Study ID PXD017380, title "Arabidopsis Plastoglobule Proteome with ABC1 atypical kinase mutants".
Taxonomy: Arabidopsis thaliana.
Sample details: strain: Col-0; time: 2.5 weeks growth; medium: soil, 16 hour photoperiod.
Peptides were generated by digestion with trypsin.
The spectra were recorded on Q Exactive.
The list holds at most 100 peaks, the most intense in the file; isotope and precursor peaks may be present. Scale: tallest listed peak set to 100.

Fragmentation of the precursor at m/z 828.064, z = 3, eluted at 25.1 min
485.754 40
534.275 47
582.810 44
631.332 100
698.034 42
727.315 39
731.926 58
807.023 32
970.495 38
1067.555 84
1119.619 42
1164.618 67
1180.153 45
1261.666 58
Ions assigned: 485.75 is y10(2+); 534.28 is y11(2+); 582.81 is y12(2+); 631.33 is y13(2+); 970.50 is y10; 1067.56 is y11; 1164.62 is y12; 1261.67 is y13
Candidates:
#1 AEATSAAPSSSSSSPPPPPSASGPTTR (prob. 0.60)